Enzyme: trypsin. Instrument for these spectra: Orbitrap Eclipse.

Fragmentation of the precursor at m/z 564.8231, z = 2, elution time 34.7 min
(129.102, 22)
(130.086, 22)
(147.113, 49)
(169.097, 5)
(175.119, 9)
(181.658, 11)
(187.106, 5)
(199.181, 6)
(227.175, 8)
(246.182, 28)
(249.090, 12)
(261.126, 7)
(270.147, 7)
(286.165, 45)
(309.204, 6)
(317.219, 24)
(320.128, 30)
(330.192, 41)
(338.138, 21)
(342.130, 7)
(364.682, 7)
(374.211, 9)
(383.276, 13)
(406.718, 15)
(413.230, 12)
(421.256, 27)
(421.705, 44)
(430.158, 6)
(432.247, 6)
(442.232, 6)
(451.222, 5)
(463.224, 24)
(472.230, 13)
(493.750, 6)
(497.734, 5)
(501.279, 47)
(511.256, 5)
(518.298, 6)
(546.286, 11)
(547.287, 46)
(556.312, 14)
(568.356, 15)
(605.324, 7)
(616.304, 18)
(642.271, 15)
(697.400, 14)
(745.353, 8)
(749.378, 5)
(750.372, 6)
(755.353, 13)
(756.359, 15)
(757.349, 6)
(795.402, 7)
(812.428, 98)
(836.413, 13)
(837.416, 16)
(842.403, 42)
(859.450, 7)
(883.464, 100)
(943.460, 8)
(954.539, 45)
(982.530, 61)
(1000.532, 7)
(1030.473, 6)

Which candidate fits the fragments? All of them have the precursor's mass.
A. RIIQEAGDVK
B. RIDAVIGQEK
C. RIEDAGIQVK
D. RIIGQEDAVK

The peptide is RIIGQEDAVK (D). Per candidate, the matched b and y ions number 7 for A, 3 for B, 6 for C and 13 for D.

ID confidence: 99%
Assigned peaks:
  147.113 y1
  246.182 y2
  317.219 y3
  432.247 y4
  859.450 y8
  383.276 b3
  568.356 b5
  697.400 b6
  812.428 b7
  406.718 b7^2+
  883.464 b8
  442.232 b8^2+
  982.530 b9
  129.102 y1-H2O
  130.086 y1-NH3
  364.682 y7-H2O^2+
  795.402 b7-NH3
  954.539 a9
  556.312 precursor-NH3^2+
  199.181 II-CO internal
  227.175 II internal
  430.158 GQED internal
Probably mixed in: TM[Oxidation]GHAGAIVSGSSGTAAAK, 3+, precursor 563.95. Ions: b2 249.090, y7 605.324, b7 642.271, y9 749.378, b8 755.353, y10 836.413